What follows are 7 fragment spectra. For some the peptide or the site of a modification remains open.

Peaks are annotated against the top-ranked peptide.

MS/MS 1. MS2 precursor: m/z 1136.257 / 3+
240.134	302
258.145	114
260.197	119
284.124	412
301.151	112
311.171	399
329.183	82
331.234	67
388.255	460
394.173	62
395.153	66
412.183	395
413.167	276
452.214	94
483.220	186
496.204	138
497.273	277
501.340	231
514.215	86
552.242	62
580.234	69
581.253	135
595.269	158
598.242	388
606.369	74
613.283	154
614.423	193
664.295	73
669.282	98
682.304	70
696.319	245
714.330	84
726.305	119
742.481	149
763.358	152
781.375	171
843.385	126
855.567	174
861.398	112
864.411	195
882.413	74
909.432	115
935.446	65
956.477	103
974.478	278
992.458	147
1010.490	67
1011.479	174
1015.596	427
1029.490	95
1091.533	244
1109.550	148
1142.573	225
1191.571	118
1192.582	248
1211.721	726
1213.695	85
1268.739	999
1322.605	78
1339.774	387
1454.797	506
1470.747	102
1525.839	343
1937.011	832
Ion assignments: 260.197 -> y2 +LK | 331.234 -> y3 +A | 388.255 -> y4 +G | 501.340 -> y5 +L | 614.423 -> y6 +L | 742.481 -> y7 +Q | 855.567 -> y8 +L | 1015.596 -> y9 +C[+57.0215] | 1211.721 -> y11 +PV | 1268.739 -> y12 +G | 1339.774 -> y13 +A | 1454.797 -> y14 +D | 1525.839 -> y15 +A | 1937.011 -> y19 | 258.145 -> b2 +[+57.0215]-LS | 329.183 -> b3 +A | 497.273 -> b5 +PA | 909.432 -> b9 | 1109.550 -> b11 +TV | 1470.747 -> b14 +TFI | 240.134 -> b2-H2O | 311.171 -> b3-H2O | 1091.533 -> b11-H2O | 1192.582 -> b12-H2O | 284.124 -> int PGE | 412.183 -> int PDAQ | 413.167 -> int PGEE | 452.214 -> int PAPGE | 483.220 -> int PDAQA | 514.215 -> int PGEET | 581.253 -> int PAPGEE | 598.242 -> int PDAQAD | 613.283 -> int PGEETV
Peptide: [+57.0215]-LSAPAPGEETVTFIPDAQADAGPVC[+57.0215]LQLLGALK (60%)
Measured neutral mass: 3405.749 Da

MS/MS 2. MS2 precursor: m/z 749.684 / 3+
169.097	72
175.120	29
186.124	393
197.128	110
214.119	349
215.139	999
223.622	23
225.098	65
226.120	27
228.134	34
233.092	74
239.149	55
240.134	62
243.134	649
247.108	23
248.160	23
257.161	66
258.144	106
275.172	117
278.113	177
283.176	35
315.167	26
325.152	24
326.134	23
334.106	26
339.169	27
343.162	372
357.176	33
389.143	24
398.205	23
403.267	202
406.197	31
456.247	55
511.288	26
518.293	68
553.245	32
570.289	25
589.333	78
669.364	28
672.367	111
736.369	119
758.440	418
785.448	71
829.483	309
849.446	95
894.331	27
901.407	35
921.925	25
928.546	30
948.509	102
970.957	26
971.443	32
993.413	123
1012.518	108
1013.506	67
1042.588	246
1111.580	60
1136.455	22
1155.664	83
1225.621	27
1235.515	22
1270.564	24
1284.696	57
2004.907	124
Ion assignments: 275.172 -> y2 +QK | 403.267 -> y3 +K | 518.293 -> y4 +D | 589.333 -> y5 +A | 736.369 -> y6 +M[+15.9949] | 849.446 -> y7 +I | 1012.518 -> y8 +Y | 1111.580 -> y9 +V | 1225.621 -> y10 +N | 2004.907 -> y16 | 243.134 -> b2 +LE | 406.197 -> b3 +Y | 1136.455 -> b9 | 1235.515 -> b10 +V | 257.161 -> y2-H2O | 258.144 -> y2-NH3 | 672.367 -> y6-CH4SO | 785.448 -> y7-CH4SO | 948.509 -> y8-CH4SO | 215.139 -> a2 | 186.124 -> int NV-CO | 214.119 -> int NV | 225.098 -> int SH | 278.113 -> int YN | 315.167 -> int ADK | 334.106 -> int M[+15.9949]AD
Peptide: LEYNYN[+0.9840]SHNVYIM[+15.9949]ADKQK (45%); else LEYN[+0.9840]YNSHNVYIM[+15.9949]ADKQK (45%)
Protein: Green fluorescent protein (GFP, P42212); Position in protein: 141-158; Measured neutral mass: 2246.030 Da

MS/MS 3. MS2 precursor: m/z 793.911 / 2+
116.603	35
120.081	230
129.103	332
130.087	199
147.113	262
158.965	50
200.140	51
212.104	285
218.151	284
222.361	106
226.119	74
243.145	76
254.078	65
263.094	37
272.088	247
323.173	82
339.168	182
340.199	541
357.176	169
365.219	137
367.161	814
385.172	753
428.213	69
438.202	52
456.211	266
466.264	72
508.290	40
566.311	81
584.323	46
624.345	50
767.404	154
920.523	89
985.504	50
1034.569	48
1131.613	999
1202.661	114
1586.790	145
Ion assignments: 147.113 -> y1 +K | 218.151 -> y2 +A | 365.219 -> y3 +F | 466.264 -> y4 +T | 624.345 -> y6 +SA | 920.523 -> y9 +KPA | 1034.569 -> y10 +N | 1131.613 -> y11 +P | 566.311 -> y11++ | 1202.661 -> y12 +A | 272.088 -> b3 +SN[-17.0265]S | 385.172 -> b4 +I | 456.211 -> b5 +A | 129.103 -> y1-H2O | 130.087 -> y1-NH3 | 200.140 -> y2-H2O | 254.078 -> b3-H2O | 367.161 -> b4-H2O | 438.202 -> b5-H2O | 357.176 -> a4 | 428.213 -> a5 | 212.104 -> int PN | 243.145 -> int NK | 340.199 -> int PNK | 508.290 -> int PNKPA | 120.081 -> Imm-F
Peptide: SN[-17.0265]SIAPNKPASATFAK (70%)
Measured neutral mass: 1585.807 Da

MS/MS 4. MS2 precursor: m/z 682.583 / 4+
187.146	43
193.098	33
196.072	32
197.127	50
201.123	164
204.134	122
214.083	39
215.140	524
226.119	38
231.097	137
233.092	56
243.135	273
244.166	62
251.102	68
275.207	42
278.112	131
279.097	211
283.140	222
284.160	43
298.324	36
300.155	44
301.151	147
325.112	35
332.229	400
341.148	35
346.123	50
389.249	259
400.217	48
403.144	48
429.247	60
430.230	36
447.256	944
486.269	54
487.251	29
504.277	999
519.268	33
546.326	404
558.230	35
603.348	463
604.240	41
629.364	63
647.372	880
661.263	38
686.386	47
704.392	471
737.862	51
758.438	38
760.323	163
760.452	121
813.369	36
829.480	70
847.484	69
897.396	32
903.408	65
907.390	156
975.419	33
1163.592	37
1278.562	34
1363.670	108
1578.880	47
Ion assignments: none
Peptide: no peptide assigned
Measured neutral mass: 2726.303 Da

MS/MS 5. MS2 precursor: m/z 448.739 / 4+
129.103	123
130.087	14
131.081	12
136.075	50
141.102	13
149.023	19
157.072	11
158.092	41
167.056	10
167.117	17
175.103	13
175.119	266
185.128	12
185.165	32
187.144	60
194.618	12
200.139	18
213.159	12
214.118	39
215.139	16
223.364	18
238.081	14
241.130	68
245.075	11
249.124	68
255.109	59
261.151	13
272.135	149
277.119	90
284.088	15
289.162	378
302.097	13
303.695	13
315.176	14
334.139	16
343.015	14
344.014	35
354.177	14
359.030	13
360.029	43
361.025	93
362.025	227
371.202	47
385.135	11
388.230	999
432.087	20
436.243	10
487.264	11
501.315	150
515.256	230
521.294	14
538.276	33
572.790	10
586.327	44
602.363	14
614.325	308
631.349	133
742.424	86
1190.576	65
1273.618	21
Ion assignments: 175.119 -> y1 +R | 289.162 -> y2 +N | 388.230 -> y3 +V | 194.618 -> y3++ | 501.315 -> y4 +L | 602.363 -> y5 +T | 315.176 -> b2 +[+57.0215]-TR | 158.092 -> b2++ | 515.256 -> b4 +AE | 614.325 -> b5 +V | 742.424 -> b6 +K | 538.276 -> b9++ +FEG | 1190.576 -> b10 +D | 272.135 -> y2-NH3 | 371.202 -> y3-NH3 | 249.124 -> b4-H2O++ | 436.243 -> b7-H2O++ | 1273.618 -> b11-H2O | 131.081 -> a1 | 487.264 -> a4 | 586.327 -> a5 | 185.165 -> int LV-CO | 187.144 -> int TL-CO | 213.159 -> int LV | 214.118 -> int VN | 215.139 -> int TL | 277.119 -> int FE | 284.088 -> int EGD-H2O | 302.097 -> int EGD | 334.139 -> int FEG
Peptide: [+57.0215]-TRAEVKFEGDTLVNR (75%)
Measured neutral mass: 1790.927 Da

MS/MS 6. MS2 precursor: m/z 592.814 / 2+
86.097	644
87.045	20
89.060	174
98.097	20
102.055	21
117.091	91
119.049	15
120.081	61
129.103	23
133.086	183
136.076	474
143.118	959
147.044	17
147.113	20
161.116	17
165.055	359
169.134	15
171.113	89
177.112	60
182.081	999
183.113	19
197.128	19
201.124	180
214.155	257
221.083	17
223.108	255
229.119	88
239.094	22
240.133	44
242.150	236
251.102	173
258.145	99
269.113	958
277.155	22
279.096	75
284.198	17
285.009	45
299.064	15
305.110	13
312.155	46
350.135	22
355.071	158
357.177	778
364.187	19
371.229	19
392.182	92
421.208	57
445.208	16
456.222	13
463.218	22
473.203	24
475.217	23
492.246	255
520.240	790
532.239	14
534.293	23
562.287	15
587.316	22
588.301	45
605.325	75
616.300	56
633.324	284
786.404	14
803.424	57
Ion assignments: 182.081 -> y1 +Y | 269.113 -> y2 +S | 171.113 -> b1 +[+57.0215]-L | 242.150 -> b2 +A | 357.177 -> b3 +D | 520.240 -> b4 +Y | 633.324 -> b5 +L | 803.424 -> b7 +IG | 251.102 -> y2-H2O | 364.187 -> y3-H2O | 421.208 -> y4-H2O | 534.293 -> y5-H2O | 143.118 -> a1 | 214.155 -> a2 | 492.246 -> a4 | 605.325 -> a5 | 183.113 -> int LS-H2O | 201.124 -> int LS | 240.133 -> int GLS-H2O | 258.145 -> int GLS | 277.155 -> int YL | 279.096 -> int DY | 284.198 -> int LIG | 350.135 -> int ADY | 371.229 -> int IGLS | 392.182 -> int DYL | 463.218 -> int ADYL | 86.097 -> Imm-L/I | 136.076 -> Imm-Y
Peptide: [+57.0215]-LADYLIGLSY (90%)
Protein: Profilin (BJF96_g202, A0A444S5Q3); Position in protein: 122-131; Measured neutral mass: 1183.613 Da

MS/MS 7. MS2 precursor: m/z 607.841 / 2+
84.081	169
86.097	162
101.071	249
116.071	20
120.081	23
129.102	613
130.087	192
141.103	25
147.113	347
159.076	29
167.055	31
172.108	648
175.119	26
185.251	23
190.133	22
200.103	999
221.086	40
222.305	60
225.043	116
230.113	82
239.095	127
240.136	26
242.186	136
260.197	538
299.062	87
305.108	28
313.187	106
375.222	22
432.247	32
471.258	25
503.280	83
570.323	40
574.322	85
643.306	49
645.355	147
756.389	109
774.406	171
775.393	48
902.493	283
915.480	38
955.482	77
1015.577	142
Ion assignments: 147.113 -> y1 +K | 260.197 -> y2 +L | 375.222 -> y3 +D | 432.247 -> y4 +G | 503.280 -> y5 +A | 574.322 -> y6 +A | 645.355 -> y7 +A | 774.406 -> y8 +E | 902.493 -> y9 +K | 1015.577 -> y10 +I | 200.103 -> b2 +[+57.0215]-AA | 313.187 -> b3 +I | 570.323 -> b5 +KE | 955.482 -> b10 | 129.102 -> y1-H2O | 130.087 -> y1-NH3 | 242.186 -> y2-H2O | 756.389 -> y8-H2O | 101.071 -> a1 | 172.108 -> a2 | 84.081 -> Imm-K-NH3 | 86.097 -> Imm-L/I
Peptide: [+57.0215]-AAIKEAAAGDLK (75%)
Measured neutral mass: 1213.667 Da

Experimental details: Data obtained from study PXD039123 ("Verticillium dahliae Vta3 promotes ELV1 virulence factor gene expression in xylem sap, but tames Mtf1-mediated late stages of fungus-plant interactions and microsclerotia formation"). The material is from Verticillium dahliae JR2. Mycelium grown 5 days in potato dextrose medium; protein extraction, GFP-Trap agarose pull-down, chloroform-methanol extraction, trypsin digest with RapiGest, StageTip cleanup; nanoLC-MS/MS on Q Exactive HF (HCD), MaxQuant/Perseus label-free analysis. The protease used was trypsin. Measured on Q Exactive HF. Processing: isotope clusters collapsed and converted to charge 1; other peaks left as measured.